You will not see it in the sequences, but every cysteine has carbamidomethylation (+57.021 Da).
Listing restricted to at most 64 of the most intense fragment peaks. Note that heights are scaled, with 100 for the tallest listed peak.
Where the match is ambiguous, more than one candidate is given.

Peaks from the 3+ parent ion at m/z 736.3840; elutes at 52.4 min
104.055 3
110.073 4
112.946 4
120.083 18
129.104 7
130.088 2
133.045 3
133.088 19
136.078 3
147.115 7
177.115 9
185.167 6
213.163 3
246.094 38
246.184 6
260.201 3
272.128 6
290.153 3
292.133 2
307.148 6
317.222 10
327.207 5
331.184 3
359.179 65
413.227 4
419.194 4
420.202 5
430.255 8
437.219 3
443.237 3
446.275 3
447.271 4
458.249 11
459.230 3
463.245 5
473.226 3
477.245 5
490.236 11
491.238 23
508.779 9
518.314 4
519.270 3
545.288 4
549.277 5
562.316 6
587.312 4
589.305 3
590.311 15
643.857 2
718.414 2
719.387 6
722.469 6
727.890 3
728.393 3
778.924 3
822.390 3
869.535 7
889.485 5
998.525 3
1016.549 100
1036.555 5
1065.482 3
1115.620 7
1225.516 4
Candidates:
1. KIVAGPGVFICNECIELCK - 90%
Calculated monoisotopic mass: 2206.0949 Da; Share of listed intensity explained: 13%; Backbone bonds with an ion: 8 of 18; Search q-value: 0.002; Neutral mass: 2206.130 Da
Peak identities:
120.083 Imm-F
129.104 y1-H2O
130.088 y1-NH3
133.045 Imm-C(cam)
147.115 y1
307.148 y2
549.277 y4
722.469 b8
822.390 y6
869.535 b9
1065.482 y8
1225.516 y9

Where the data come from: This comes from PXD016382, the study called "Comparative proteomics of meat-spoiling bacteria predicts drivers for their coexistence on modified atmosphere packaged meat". Digestion of the proteins employed trypsin. The measurements used Q Exactive HF-X as the mass spectrometer and HCD for fragmentation.